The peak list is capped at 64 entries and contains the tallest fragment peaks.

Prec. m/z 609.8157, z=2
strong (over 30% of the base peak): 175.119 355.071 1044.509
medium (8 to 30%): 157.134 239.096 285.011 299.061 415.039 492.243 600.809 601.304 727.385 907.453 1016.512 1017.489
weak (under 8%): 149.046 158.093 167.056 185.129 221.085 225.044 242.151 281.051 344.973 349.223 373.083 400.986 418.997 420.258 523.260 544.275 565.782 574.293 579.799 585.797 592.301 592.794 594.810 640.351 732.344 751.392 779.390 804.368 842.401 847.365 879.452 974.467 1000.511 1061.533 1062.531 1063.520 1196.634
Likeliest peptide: ALGLDSSLQHR with a sodium ion in place of a proton (+21.982 Da); the site is not settled, probability 0.90
Protein: DUF3597 domain-containing protein (BruAb2_0856, Q577D7); Protein's organism: Brucella abortus; Neutral mass: 1217.617 Da
Peak labels: 175.119 y1 +R; 640.351 y5; 727.385 y6 +S; 574.293 y10++; 185.129 b2 +AL; 242.151 b3 +G; 492.243 b5 +LD[Cation:Na]; 779.390 b8 +SSL; 907.453 b9 +Q; 1044.509 b10 +H; 158.093 y1-NH3; 847.365 y7-NH3; 565.782 y10-NH3++; 157.134 a2; 751.392 a8; 879.452 a9; 1016.512 a10; 600.809 precursor-H2O++; 601.304 precursor-NH3++

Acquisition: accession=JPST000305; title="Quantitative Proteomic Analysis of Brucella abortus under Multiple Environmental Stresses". Sample source (organism): Brucella abortus. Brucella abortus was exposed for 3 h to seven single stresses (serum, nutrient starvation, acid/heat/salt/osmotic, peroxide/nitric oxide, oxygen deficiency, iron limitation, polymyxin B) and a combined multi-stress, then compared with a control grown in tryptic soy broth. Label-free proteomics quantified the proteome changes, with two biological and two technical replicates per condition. Sample conditions: strain: 104-M; material: cells. Proteolysis was carried out with trypsin. What were the spectra measured on? Q Exactive.